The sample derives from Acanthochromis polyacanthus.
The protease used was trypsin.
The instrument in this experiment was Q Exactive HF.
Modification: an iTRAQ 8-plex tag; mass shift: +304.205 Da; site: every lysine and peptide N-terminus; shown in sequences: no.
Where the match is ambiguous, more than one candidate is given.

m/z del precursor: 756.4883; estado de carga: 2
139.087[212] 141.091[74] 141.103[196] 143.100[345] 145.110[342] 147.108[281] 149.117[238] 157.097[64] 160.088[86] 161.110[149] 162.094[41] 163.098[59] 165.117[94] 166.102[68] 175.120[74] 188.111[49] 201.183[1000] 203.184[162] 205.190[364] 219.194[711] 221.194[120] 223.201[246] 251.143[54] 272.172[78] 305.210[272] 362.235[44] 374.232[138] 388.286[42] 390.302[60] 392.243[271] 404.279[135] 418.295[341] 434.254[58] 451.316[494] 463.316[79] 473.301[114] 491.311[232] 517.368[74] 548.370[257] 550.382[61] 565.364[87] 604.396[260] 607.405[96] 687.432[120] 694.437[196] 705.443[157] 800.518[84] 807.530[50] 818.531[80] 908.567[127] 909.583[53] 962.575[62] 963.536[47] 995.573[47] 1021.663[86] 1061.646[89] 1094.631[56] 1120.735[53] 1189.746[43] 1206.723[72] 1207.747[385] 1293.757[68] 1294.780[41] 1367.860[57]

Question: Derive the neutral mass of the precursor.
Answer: 1510.962 Da, from (m/z − 1.00728) × 2.

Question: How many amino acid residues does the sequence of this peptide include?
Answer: Length: 9 residues.

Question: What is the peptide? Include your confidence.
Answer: SVLTISGVK
Reliability: strong
Next best: n/a

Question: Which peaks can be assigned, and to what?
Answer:
y1 +K 451.32
y2 +V 550.38
y3 +G 607.41
y4 +S 694.44
y5 +I 807.53
y6 +T 908.57
y7 +L 1021.66
y8 +V 1120.74
b1 +S 392.24
b2 +V 491.31
b3 +L 604.40
b4 +T 705.44
b5 +I 818.53
b7 +SG 962.58
b8 +V 1061.65
b2-18 473.30
b4-18 687.43
b5-18 800.52
a2 463.32
tag ion 305.21

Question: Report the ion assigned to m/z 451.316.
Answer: m/z 451.316 represents y1, namely the last residue (K), charge 1+.

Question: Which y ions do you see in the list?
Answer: y1, y2, y3, y4, y5, y6, y7 and y8.

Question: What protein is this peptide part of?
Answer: Neural cell adhesion molecule 2 (A0A3Q1GVB5), residues 360 to 368 (shared; other genes: 2).

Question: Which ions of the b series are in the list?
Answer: b1, b2, b3, b4, b5, b7 and b8.